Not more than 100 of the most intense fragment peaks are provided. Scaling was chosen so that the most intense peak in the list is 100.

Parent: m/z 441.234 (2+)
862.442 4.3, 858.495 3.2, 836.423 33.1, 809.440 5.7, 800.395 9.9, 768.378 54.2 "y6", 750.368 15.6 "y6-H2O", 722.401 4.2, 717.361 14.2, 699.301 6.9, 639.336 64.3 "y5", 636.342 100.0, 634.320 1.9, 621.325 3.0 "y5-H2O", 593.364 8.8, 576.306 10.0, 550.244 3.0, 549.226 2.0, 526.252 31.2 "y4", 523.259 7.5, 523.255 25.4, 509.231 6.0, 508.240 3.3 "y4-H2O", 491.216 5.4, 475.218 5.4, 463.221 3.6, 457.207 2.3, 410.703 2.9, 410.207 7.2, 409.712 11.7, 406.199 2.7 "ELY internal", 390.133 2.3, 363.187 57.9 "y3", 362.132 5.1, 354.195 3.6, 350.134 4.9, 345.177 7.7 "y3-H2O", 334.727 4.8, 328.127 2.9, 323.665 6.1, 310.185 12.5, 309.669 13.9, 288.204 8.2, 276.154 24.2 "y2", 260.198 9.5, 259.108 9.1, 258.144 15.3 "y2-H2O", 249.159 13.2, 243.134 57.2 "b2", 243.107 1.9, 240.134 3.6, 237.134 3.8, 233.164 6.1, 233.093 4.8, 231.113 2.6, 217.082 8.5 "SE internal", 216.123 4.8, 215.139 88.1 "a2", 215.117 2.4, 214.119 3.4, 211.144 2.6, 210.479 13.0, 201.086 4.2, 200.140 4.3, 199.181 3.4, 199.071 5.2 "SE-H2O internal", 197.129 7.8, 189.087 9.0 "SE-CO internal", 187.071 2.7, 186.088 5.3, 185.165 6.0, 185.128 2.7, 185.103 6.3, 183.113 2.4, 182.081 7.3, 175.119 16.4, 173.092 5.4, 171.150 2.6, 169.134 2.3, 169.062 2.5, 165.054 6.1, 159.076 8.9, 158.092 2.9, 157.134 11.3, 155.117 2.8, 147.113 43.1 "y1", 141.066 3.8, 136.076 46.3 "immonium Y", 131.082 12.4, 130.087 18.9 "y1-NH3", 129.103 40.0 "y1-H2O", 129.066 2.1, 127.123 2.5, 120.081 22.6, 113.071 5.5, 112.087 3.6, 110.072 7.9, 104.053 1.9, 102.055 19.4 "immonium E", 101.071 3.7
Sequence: IELYSEK
How sure: 99%
Elemental formula: C40H64N8O14
Theoretical neutral mass: 880.4542 Da
Share of listed intensity explained: 50%
Bonds covered: 6 of 6
Measured neutral mass: 880.453 Da

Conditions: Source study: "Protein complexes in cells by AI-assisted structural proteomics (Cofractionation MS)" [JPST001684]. The sample is from Bacillus subtilis subsp. subtilis str. 168. Experimental condition: strain: 168. The sample was digested using trypsin. Instrument = Q Exactive.